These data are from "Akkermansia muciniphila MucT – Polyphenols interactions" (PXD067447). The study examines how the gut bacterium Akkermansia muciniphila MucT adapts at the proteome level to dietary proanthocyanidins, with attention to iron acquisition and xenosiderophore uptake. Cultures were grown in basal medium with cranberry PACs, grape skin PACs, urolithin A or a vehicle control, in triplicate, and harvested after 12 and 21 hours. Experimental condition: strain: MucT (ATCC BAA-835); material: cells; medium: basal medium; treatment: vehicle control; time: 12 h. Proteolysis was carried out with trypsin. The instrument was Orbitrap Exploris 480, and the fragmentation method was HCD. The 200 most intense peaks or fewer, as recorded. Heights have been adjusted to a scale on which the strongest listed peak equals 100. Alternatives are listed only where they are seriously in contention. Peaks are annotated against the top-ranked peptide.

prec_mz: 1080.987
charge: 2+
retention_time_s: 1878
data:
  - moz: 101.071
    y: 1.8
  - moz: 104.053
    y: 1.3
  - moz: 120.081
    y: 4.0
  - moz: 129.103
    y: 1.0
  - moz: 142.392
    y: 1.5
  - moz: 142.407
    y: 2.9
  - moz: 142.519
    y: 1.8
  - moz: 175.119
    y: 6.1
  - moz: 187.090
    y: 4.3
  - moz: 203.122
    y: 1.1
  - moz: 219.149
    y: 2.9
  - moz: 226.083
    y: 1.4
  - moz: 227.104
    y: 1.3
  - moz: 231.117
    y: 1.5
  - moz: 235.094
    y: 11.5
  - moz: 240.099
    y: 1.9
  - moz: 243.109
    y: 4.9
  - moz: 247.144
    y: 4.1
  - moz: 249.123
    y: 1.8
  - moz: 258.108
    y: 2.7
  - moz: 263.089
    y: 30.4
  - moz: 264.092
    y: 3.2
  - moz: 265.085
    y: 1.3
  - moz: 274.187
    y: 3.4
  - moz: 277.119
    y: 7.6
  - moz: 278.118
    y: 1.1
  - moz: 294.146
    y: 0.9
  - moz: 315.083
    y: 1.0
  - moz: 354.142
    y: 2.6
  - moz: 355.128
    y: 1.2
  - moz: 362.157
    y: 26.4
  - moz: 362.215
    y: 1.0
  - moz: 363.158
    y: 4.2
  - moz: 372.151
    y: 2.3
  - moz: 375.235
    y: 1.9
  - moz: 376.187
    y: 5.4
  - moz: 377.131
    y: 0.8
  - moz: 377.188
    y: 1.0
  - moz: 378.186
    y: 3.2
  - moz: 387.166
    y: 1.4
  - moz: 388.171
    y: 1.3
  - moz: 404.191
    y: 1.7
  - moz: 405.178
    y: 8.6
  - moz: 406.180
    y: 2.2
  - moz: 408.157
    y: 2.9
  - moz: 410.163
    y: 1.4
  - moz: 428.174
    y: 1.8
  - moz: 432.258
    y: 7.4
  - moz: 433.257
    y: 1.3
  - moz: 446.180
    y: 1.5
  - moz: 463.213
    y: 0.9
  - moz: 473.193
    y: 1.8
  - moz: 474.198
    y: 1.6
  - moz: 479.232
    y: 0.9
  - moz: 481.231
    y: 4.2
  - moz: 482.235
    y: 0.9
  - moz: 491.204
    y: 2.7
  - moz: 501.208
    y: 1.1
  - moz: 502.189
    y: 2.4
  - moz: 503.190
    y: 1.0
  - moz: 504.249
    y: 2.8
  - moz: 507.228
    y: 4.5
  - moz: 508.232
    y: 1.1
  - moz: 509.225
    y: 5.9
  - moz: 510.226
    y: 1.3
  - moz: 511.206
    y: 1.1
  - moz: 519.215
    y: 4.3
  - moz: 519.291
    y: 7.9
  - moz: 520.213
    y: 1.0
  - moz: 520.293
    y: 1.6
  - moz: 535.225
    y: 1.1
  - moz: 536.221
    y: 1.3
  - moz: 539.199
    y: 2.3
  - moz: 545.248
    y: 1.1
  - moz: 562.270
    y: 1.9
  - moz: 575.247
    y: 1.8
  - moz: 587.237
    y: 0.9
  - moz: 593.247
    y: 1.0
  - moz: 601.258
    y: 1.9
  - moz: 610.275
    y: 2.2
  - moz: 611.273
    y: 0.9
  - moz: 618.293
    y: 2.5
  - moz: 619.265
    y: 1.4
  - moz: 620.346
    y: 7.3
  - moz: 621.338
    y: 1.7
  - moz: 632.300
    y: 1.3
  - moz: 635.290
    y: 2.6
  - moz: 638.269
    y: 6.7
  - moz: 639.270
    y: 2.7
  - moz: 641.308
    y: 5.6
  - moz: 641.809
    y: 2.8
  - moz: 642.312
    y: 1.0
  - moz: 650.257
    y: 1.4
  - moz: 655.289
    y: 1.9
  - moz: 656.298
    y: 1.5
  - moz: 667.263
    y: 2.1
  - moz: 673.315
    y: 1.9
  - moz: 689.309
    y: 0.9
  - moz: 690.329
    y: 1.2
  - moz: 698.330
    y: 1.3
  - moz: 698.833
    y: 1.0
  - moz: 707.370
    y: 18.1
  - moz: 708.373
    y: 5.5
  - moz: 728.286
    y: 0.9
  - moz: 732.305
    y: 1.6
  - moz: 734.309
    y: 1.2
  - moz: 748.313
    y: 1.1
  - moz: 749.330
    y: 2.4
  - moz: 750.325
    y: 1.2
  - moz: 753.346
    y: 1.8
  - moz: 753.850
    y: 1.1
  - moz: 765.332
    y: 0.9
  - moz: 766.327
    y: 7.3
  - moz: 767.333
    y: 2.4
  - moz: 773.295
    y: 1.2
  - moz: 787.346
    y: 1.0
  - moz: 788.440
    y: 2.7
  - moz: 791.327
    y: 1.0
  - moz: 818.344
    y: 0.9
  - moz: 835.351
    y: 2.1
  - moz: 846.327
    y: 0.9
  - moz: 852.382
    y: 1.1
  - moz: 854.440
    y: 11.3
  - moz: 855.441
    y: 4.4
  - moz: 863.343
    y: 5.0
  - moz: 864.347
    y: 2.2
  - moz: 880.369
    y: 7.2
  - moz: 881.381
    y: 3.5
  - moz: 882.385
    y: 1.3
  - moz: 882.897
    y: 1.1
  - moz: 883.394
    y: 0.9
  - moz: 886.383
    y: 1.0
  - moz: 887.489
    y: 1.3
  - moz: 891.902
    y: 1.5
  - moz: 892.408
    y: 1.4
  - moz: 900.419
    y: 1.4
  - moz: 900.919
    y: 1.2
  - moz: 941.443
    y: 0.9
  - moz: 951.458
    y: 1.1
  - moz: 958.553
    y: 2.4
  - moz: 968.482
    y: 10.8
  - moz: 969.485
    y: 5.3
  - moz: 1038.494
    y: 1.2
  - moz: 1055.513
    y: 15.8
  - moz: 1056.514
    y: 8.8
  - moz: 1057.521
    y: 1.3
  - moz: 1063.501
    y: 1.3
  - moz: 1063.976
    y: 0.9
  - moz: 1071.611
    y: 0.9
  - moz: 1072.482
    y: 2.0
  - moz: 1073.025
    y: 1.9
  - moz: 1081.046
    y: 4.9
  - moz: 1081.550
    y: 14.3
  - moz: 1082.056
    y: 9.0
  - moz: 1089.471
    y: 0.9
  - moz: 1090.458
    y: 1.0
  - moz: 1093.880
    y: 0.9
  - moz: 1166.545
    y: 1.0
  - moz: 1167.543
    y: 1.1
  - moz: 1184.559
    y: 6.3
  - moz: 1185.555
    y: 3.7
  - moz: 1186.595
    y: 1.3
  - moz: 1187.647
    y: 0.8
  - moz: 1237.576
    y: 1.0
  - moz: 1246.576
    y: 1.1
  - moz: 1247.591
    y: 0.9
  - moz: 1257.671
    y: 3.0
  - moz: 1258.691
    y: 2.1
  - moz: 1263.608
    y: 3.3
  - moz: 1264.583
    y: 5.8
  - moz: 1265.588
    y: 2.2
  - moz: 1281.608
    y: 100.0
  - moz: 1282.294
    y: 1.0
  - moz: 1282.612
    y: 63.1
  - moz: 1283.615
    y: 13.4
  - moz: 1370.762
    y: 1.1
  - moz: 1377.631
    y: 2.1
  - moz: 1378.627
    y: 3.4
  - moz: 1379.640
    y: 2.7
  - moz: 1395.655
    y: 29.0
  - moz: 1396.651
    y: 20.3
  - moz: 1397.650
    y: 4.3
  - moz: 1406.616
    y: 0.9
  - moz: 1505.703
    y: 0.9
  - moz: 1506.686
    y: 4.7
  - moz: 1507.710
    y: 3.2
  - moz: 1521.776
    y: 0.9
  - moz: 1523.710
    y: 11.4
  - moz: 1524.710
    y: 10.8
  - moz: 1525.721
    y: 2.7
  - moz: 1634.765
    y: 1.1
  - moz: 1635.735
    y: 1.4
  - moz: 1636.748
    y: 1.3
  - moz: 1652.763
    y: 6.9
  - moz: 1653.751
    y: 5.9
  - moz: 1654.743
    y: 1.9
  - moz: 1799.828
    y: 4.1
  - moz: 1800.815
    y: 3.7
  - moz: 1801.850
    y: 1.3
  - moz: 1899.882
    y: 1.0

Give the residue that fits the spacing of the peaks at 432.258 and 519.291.
Subtraction gives 87.033, which matches the residue mass of serine (S) (87.032).

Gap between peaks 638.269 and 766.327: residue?
The gap amounts to 128.058; the matching residue is glutamine (Q) at residue mass 128.059.

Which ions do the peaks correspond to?
101.071	Imm-Q
104.053	Imm-M
120.081	Imm-F
175.119	y1
203.122	internal-MV-CO
219.149	internal-VF-CO
227.104	internal-PE
231.117	internal-MV
235.094	a2
240.099	internal-EQ-H2O
243.109	internal-QN
247.144	internal-VF
249.123	internal-FE-CO
258.108	internal-EQ
263.089	b2
264.092	b2 13C
274.187	y2
277.119	internal-FE
354.142	internal-EQN-H2O
362.157	b3
363.158	b3 13C
372.151	internal-EQN
375.235	y3
376.187	internal-VFE
377.188	internal-VFE 13C
378.186	internal-MVF
387.166	internal-FEQ-H2O
405.178	internal-FEQ
406.180	internal-FEQ 13C
432.258	y4
433.257	y4 13C
481.231	a4
482.235	a4 13C
504.249	internal-VFEQ
507.228	internal-MVFE
508.232	internal-MVFE 13C
509.225	b4
510.226	b4 13C
519.291	y5
520.293	y5 13C
575.247	internal-PESNF
610.275	a5
611.273	a5 13C
632.300	y12-H2O(2+)
638.269	b5
639.270	b5 13C
641.308	y12(2+)
641.809	y12(2+) 13C
642.312	y12(2+) 13C2
698.330	y13(2+)
698.833	y13(2+) 13C
707.370	y7
708.373	y7 13C
748.313	b6-H2O
766.327	b6
767.333	b6 13C
854.440	y8
855.441	y8 13C
863.343	b7-NH3
864.347	b7-NH3 13C
880.369	b7
891.902	y16-NH3(2+)
892.408	y16-NH3(2+) 13C
900.419	y16(2+)
900.919	y16(2+) 13C
941.443	y17-NH3(2+)
951.458	y9-NH3
968.482	y9
969.485	y9 13C
1038.494	y10-NH3
1055.513	y10
1056.514	y10 13C
1057.521	y10 13C2
1072.482	parent-NH3(2+)
1166.545	y11-H2O
1167.543	y11-H2O 13C
1184.559	y11
1185.555	y11 13C
1263.608	y12-H2O
1264.583	y12-NH3
1265.588	y12-NH3 13C
1281.608	y12
1282.612	y12 13C
1283.615	y12 13C2
1377.631	y13-H2O
1378.627	y13-NH3
1379.640	y13-NH3 13C
1395.655	y13
1396.651	y13 13C
1397.650	y13 13C2
1505.703	y14-H2O
1506.686	y14-NH3
1523.710	y14
1524.710	y14 13C
1525.721	y14 13C2
1635.735	y15-NH3
1636.748	y15-NH3 13C
1652.763	y15
1799.828	y16

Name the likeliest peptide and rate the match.
1. MMVFEQNPESNFSTSGTVR (prob. 99%)

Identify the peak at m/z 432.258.
You are looking at y4 at m/z 432.258, which corresponds to the last 4 residues (GTVR), charge 1+.

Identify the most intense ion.
The signal at m/z 1281.608 corresponds to y12, namely the last 12 residues (PESNFSTSGTVR), charge 1+.